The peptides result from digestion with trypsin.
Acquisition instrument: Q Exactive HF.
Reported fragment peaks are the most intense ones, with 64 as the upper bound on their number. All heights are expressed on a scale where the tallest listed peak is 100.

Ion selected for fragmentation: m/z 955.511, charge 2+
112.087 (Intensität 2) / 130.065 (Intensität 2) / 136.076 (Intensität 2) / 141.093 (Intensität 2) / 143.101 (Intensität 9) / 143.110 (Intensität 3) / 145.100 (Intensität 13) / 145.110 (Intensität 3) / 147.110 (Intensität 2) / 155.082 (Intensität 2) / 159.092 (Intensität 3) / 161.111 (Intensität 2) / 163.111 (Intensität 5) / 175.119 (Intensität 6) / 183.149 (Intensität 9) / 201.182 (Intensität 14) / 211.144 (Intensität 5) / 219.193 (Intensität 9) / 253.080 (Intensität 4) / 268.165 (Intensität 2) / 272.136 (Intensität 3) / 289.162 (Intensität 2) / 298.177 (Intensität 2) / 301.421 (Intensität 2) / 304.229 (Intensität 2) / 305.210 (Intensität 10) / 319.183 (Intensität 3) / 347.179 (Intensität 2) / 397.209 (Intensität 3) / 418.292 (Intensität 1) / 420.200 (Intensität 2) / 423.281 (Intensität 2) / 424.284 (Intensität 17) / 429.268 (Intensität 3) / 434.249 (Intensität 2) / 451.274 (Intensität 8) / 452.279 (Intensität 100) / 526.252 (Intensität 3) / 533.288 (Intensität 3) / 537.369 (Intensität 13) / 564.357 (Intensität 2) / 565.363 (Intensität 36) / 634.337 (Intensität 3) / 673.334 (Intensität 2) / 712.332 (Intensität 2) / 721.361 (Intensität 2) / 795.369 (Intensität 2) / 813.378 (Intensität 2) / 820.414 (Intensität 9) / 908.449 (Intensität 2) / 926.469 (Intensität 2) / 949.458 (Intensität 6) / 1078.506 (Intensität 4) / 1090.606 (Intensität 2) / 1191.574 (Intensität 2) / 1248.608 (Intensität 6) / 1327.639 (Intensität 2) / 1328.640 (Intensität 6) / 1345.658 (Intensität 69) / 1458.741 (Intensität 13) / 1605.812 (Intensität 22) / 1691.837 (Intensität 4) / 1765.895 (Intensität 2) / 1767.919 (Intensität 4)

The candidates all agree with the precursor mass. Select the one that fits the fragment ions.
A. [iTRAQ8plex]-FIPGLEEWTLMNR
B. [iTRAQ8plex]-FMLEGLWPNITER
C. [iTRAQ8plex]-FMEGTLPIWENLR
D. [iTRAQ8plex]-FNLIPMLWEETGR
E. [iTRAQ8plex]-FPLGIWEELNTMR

Best fit: A
b and y ions matched: 16 for A, 3 for B, 3 for C, 3 for D and 7 for E.

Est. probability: 99%
Annotation:
452.279,b1
1345.658,y11
565.363,b2
424.284,a1
537.369,a2
1458.741,y12
305.210,tag ion
183.149,internal IP-CO
820.414,y6
949.458,y7
1248.608,y10
1328.640,y11-NH3
175.119,y1
211.144,internal IP
1078.506,y8
526.252,internal PGLEE
397.209,internal PGLE
272.136,y2-NH3
159.092,imm(W)
634.337,y5
533.288,y4
1327.639,y11-H2O
673.334,y11²⁺
420.200,y3
1090.606,b7
289.162,y2
1191.574,y9
712.332,internal PGLEEW
155.082,internal PG
268.165,internal IPG
112.087,imm(R-NH3)
721.361,y12-NH3²⁺